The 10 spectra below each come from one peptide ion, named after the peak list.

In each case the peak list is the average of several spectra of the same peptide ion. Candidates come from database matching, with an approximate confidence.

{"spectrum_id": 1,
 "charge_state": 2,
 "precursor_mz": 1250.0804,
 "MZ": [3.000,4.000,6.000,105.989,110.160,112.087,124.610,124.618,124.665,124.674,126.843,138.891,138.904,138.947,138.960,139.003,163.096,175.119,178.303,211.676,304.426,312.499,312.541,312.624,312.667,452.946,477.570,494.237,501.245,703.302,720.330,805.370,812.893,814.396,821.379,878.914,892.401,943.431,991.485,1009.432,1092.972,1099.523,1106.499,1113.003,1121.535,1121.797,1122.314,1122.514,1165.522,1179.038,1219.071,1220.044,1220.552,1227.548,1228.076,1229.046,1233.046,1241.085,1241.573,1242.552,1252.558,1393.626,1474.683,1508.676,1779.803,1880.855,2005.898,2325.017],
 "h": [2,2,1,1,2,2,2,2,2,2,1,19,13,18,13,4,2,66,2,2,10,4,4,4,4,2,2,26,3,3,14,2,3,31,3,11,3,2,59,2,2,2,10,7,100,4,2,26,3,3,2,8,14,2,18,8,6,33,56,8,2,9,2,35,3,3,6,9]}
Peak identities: {"imm R-NH3": 112.087, "y1": 175.119, "y4": 494.237, "y6-NH3": 703.302, "y6": 720.330, "y14-H2O^2+": 805.370, "y14^2+": 814.396, "y7": 821.379, "y15^2+": 878.914, "y8": 892.401, "y16^2+": 943.431, "y9": 991.485, "b9": 1009.432, "y10": 1106.499, "y19-NH3^2+": 1113.003, "y19^2+": 1121.535, "b10": 1165.522, "y20^2+": 1179.038, "precursor-H2O^2+": 1241.085, "precursor-NH3^2+": 1241.573, "b12": 1393.626, "b13": 1508.676, "b16": 1779.803, "b18": 2005.898, "b21": 2325.017}
Candidate: AADGLWEEHRVEDVATPEGFDR (99%)
Source protein: NAD-dependent protein deacylase (cobB, P75960)

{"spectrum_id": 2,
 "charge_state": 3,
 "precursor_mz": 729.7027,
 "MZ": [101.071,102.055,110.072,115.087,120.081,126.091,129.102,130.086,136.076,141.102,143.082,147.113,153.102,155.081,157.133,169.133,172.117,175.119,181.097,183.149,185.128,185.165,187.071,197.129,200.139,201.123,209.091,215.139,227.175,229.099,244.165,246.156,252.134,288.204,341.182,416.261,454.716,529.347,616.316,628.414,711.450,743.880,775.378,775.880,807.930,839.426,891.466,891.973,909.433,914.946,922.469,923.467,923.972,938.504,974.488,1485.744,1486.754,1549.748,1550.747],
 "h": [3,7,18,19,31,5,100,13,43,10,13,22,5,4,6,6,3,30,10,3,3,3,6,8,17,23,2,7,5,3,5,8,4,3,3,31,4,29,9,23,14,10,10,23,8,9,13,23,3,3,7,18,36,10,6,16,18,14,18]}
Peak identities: {"a2": 115.087, "imm Y": 136.076, "b2": 143.082, "y1": 175.119, "y2": 246.156, "b4": 341.182, "y4": 416.261, "y5": 529.347, "y6": 628.414, "y7-CH4SO": 711.450, "y14-CH4SO^2+": 743.880, "y14^2+": 775.880, "y17-CH4SO^2+": 891.973, "b18^2+": 914.946, "y17^2+": 923.972, "y8": 938.504, "y18^2+": 974.488, "y14-CH4SO": 1486.754, "y14": 1550.747}
Candidate: AAPTPAKPMGPN[Deamidated]DYM[Oxidation]VIGLAR (95%)
Source protein: PTS system mannose-specific EIIAB component (manX, P69797)

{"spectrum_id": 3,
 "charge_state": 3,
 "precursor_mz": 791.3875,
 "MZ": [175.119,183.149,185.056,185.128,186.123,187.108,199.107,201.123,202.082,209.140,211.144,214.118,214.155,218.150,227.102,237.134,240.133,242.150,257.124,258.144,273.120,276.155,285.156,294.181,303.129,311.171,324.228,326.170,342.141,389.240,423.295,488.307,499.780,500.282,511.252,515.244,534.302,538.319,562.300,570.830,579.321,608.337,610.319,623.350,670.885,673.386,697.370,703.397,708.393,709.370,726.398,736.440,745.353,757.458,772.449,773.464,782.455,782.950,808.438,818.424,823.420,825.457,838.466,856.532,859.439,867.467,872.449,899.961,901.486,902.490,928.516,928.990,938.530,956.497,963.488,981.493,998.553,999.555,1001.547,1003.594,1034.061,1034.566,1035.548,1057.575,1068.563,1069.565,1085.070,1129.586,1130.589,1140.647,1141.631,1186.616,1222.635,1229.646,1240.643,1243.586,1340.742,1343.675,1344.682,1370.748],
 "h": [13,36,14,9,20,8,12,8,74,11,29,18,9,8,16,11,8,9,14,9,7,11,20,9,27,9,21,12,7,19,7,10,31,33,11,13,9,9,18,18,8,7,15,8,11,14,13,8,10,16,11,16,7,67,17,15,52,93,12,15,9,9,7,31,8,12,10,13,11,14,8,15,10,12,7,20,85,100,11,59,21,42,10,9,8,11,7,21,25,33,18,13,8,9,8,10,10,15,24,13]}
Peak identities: {"b2": 185.128, "y2-NH3": 201.123, "y2": 218.150, "b6": 623.350, "y6": 703.397, "b7": 736.440, "y7": 818.424, "b8": 867.467, "y8-H2O": 963.488, "y8": 981.493, "b10": 1129.586, "b10 isotope": 1130.589, "y10": 1243.586}
Candidate: ALSHTLLMFDN[Deamidated]FYDVEEKAK (90%)
Source protein: Aconitate hydratase B (acnB, P36683)

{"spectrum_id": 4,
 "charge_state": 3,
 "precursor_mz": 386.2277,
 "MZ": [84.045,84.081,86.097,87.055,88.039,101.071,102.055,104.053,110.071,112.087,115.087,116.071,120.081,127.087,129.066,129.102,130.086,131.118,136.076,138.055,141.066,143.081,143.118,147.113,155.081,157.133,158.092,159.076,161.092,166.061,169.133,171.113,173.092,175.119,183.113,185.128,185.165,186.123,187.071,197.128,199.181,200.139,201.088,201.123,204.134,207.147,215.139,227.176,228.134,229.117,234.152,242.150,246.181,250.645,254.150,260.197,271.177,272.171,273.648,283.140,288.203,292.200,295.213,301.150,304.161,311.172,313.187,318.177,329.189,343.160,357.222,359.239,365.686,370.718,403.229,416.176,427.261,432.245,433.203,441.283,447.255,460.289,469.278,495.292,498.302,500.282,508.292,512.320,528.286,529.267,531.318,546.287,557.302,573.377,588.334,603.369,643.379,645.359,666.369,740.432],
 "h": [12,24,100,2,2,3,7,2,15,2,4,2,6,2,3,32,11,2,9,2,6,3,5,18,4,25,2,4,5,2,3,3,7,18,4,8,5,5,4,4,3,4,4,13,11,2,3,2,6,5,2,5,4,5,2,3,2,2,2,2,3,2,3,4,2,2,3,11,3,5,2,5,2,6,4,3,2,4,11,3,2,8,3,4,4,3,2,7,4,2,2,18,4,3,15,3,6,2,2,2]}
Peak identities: {"imm Q-NH3": 84.045, "imm K-NH3": 84.081, "imm L/I": 86.097, "imm N": 87.055, "imm D": 88.039, "imm Q": 101.071, "y1-H2O": 129.102, "y1-NH3": 130.086, "y1": 147.113, "b2-NH3": 183.113, "y2-H2O": 186.123, "b2": 200.139, "y2": 204.134, "y5^2+": 273.648, "b3-H2O": 295.213, "y3-NH3": 301.150, "int LQA": 313.187, "y3": 318.177, "int LDN": 343.160, "y4-NH3": 416.176, "y4": 433.203, "b4": 441.283, "b5-NH3": 495.292, "b5": 512.320, "y5-NH3": 529.267, "y5": 546.287, "y6": 645.359}
Candidate: AKLQAVLDNGK (99%)
Source protein: Thymidine phosphorylase (deoA, P07650)

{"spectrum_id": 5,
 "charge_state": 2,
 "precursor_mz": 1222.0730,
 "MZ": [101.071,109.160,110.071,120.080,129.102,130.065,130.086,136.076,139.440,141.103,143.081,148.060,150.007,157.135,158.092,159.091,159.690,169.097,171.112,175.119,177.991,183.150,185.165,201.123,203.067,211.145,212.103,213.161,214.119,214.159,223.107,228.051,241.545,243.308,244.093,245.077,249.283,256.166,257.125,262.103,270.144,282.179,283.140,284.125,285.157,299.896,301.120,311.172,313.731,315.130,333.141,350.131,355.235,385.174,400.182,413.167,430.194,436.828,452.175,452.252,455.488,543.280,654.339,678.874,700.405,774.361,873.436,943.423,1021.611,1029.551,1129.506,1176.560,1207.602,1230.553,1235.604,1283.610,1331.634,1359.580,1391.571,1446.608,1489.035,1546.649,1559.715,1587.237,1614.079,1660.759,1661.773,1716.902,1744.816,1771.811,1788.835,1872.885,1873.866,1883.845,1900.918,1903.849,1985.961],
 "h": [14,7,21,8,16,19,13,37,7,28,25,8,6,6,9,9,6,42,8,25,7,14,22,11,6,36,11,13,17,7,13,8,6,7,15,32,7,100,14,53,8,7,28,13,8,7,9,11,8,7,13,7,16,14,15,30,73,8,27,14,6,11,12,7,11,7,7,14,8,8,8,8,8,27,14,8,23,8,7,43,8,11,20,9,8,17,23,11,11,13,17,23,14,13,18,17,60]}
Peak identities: {"imm Q": 101.071, "imm Y": 136.076, "b2": 143.081, "y1": 148.060, "imm W": 159.091, "y2-H2O": 244.093, "y2-NH3": 245.077, "b3": 256.166, "y2": 262.103, "int LPA": 282.179, "int PAN": 283.140, "int VNA": 285.157, "int NAD": 301.120, "y3-H2O": 315.130, "y3": 333.141, "b4": 355.235, "int VNAD": 400.182, "y4-NH3": 413.167, "y4": 430.194, "b5-NH3": 452.252, "y5": 543.280, "a12": 1207.602, "b12": 1235.604, "y11": 1359.580, "y12": 1446.608, "y13": 1559.715, "y14": 1660.759, "y14 isotope": 1661.773, "y15-NH3": 1771.811, "y15": 1788.835, "b17-NH3": 1883.845, "y16": 1903.849}
Candidate: AALVNADQTLSETWSYQLPANE, carrying a sodium ion in place of a proton (+21.982 Da) at an undetermined site (99%)
Source protein: Glucans biosynthesis protein G (mdoG, P33136)

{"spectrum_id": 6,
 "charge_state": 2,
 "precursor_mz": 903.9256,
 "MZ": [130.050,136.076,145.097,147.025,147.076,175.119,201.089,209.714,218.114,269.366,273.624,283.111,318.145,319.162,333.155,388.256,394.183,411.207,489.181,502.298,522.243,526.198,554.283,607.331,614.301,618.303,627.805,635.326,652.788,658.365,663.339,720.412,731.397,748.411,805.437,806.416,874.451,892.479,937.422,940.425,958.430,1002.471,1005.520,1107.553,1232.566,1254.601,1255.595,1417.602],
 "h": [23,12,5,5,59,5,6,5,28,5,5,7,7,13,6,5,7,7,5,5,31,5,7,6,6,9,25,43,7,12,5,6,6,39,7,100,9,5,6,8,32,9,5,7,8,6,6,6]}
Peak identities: {"y1-NH3": 130.050, "imm Y": 136.076, "y1": 147.076, "y2-NH3": 201.089, "y2": 218.114, "y3": 319.162, "b4": 394.183, "b5": 522.243, "int SQM[Oxidation]Y": 526.198, "b11^2+": 554.283, "a6": 607.331, "b6-NH3": 618.303, "b12^2+": 627.805, "b6": 635.326, "a7": 720.412, "b7": 748.411, "b8": 805.437, "b9-H2O": 874.451, "b11": 1107.553, "b12": 1254.601, "b12 isotope": 1255.595}
Candidate: AANHQIIGSSQM[Oxidation]YATAQ (99%)
Source protein: UPF0339 protein YegP (yegP, P76402)

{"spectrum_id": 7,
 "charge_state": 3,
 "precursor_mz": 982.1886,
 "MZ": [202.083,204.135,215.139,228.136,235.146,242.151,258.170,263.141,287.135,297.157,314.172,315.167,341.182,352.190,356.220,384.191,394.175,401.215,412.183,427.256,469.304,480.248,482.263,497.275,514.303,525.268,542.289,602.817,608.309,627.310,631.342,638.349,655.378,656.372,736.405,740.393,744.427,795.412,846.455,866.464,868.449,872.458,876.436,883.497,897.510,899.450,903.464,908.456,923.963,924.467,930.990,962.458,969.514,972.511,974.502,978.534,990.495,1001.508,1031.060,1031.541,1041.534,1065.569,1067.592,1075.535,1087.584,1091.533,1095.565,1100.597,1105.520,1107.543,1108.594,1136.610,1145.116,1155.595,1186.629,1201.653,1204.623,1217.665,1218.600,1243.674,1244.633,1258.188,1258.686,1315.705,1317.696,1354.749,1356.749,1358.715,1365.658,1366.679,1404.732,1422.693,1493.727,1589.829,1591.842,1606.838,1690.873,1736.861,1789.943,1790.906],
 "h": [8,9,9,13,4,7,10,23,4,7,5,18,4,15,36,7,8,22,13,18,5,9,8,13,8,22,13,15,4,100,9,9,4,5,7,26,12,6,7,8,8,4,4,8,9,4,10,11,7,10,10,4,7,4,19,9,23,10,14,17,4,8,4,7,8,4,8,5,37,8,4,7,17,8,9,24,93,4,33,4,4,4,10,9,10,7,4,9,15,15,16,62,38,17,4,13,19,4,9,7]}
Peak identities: {"y2": 204.135, "b3": 228.136, "int TGQ": 287.135, "b4-H2O": 297.157, "b4": 315.167, "b5-H2O": 412.183, "y4": 480.248, "b6-H2O": 525.268, "y10^2+": 602.817, "y5": 608.309, "b7-H2O": 638.349, "b7": 656.372, "y6": 736.405, "y14^2+": 795.412, "b9-H2O": 866.464, "y17^2+": 930.990, "y18^2+": 974.502, "y8": 978.534, "y19^2+": 1031.060, "y20^2+": 1087.584, "y21-NH3^2+": 1136.610, "y21^2+": 1145.116, "y10-H2O": 1186.629, "y22^2+": 1201.653, "y10": 1204.623, "y23^2+": 1258.188, "y23^2+ isotope": 1258.686, "y24^2+": 1315.705, "y11": 1317.696, "y12": 1404.732, "y14": 1589.829, "y15": 1690.873, "y16": 1789.943}
Candidate: AGVSN[Deamidated]LLDILSAVTGQSIPELEKQFEGK (99%)
Source protein: Tryptophan--tRNA ligase (trpS, P00954)

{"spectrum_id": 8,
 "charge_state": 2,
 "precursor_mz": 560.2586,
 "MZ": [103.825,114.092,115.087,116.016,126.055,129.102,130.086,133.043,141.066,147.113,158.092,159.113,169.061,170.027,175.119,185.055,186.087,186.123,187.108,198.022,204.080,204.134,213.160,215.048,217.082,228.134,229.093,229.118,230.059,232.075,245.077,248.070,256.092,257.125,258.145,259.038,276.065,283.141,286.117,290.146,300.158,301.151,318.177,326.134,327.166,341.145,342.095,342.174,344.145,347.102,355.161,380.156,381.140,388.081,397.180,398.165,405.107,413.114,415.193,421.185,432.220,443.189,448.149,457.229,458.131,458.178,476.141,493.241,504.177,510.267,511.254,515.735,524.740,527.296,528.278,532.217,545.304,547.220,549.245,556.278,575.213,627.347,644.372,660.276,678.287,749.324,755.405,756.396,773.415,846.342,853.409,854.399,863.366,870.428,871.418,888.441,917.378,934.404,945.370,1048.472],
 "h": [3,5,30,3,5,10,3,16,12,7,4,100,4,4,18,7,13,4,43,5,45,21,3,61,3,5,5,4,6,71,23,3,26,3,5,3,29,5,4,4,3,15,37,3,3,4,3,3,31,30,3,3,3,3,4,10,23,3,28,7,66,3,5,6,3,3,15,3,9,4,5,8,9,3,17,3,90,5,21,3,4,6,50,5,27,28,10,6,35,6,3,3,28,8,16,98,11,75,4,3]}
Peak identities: {"y1-H2O": 129.102, "y1-NH3": 130.086, "imm C(cam)": 133.043, "y1": 147.113, "y2-H2O": 186.123, "y2-NH3": 187.108, "a2": 204.080, "y2": 204.134, "int VL": 213.160, "int DE-CO": 217.082, "int LN": 228.134, "int NN": 229.093, "int EV": 229.118, "b2": 232.075, "int DE": 245.077, "int C[Carbamidomethyl]D-CO": 248.070, "int C[Carbamidomethyl]D": 276.065, "int NNG": 286.117, "y3-NH3": 301.151, "y3": 318.177, "int DEV-H2O": 326.134, "int LNN": 342.174, "int DEV": 344.145, "b3": 347.102, "int C[Carbamidomethyl]DE": 405.107, "y4-NH3": 415.193, "y4": 432.220, "a4": 448.149, "int DEVL": 457.229, "b4-H2O": 458.131, "b4": 476.141, "int C[Carbamidomethyl]DEV": 504.177, "y9-H2O^2+": 515.735, "y9^2+": 524.740, "y5-NH3": 528.278, "y5": 545.304, "a5": 547.220, "b5": 575.213, "y6-NH3": 627.347, "y6": 644.372, "y7-H2O": 755.405, "y7-H2O isotope": 756.396, "y7": 773.415, "y8-H2O": 870.428, "y8-NH3": 871.418, "y8": 888.441, "y9": 1048.472}
Candidate: AC[Carbamidomethyl]DEVLNNGK (99%)
Source protein: Aspartate ammonia-lyase (aspA, P0AC38)

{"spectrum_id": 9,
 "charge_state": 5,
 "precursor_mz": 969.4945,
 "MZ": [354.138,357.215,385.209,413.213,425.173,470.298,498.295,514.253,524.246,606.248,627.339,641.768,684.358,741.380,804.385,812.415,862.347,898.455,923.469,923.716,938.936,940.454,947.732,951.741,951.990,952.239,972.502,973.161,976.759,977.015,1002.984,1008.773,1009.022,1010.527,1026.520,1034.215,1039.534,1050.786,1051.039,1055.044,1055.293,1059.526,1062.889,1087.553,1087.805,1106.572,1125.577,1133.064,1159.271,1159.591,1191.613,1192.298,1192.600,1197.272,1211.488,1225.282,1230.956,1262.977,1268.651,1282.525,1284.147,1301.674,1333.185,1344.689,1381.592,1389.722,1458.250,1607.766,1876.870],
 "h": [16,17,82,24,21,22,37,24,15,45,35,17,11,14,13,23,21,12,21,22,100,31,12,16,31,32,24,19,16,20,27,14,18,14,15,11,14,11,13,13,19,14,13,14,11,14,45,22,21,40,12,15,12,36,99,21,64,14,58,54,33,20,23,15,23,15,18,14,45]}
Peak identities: {"a4": 357.215, "b4": 385.209, "a5": 470.298, "b5": 498.295, "y10^2+": 606.248, "b6": 627.339, "y11^2+": 641.768, "b7": 684.358, "b8": 741.380, "y14^2+": 804.385, "b9": 812.415, "y7": 862.347, "y17^2+": 938.936, "y26^3+": 972.502, "y18^2+": 1002.984, "b12": 1039.534, "y19^2+": 1059.526, "y29^3+": 1062.889, "y30^3+": 1106.572, "y31^3+": 1125.577, "y20^2+": 1133.064, "y32^3+": 1159.271, "y32^3+ isotope": 1159.591, "y10": 1211.488, "y11": 1282.525, "y24^2+": 1333.185, "y38^3+": 1344.689, "y12": 1381.592, "y25^2+": 1389.722, "y26^2+": 1458.250, "y14": 1607.766, "y17": 1876.870}
Candidate: ALAELEGGAGAVLTN[Deamidated]TGMSAIHLVTTVFLKPGDLLVAPHDC[Carbamidomethyl]YGGSYR (99%)
Source protein: Cystathionine gamma-synthase (metB, P00935)

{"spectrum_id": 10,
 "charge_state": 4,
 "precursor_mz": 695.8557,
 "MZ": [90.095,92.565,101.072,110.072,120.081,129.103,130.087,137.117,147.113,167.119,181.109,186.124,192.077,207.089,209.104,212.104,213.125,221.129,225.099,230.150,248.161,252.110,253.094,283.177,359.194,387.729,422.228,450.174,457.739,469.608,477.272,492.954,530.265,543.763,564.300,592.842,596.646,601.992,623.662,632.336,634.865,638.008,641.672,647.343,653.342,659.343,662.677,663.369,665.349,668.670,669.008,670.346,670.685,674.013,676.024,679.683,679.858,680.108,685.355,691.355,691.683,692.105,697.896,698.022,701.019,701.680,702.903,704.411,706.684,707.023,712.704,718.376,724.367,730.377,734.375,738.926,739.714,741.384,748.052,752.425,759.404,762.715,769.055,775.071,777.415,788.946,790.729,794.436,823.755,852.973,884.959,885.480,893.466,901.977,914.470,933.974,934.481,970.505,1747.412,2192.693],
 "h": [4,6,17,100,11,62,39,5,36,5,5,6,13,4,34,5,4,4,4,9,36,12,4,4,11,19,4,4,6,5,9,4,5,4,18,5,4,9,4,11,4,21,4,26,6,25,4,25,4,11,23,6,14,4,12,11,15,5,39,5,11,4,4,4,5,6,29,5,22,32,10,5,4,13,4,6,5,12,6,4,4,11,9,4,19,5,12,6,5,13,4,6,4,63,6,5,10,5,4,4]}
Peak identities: {"imm Q": 101.072, "imm H": 110.072, "imm F": 120.081, "y1-H2O": 129.103, "y1-NH3": 130.087, "y1": 147.113, "a2": 181.109, "b2": 209.104, "y2-H2O": 230.150, "y2": 248.161, "int PGK": 283.177, "y3-NH3": 359.194, "b7^2+": 387.729, "b4": 422.228, "y8^2+": 457.739, "y4": 477.272, "y5": 564.300, "b11^2+": 592.842, "y6": 663.369, "b18^3+": 668.670, "b18^3+ isotope": 669.008, "precursor-CH4SO^4+": 679.858, "precursor-CH4SO^4+ isotope": 680.108, "precursor-H2O^4+": 691.355, "b19^3+": 706.684, "b19^3+ isotope": 707.023, "b20^3+": 739.714, "b14^2+": 752.425, "y7-H2O": 759.404, "y7": 777.415, "b15-NH3^2+": 794.436, "b8-NH3": 885.480, "y8": 914.470, "b17^2+": 933.974, "b17^2+ isotope": 934.481}
Candidate: AHGRPVRQPGKTFATM[Oxidation]DHNVSTQTK (99%)
Source protein: 3-isopropylmalate dehydratase large subunit (leuC, P0A6A6)

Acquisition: The sample under study is from Escherichia coli. Fragmentation was carried out by HCD.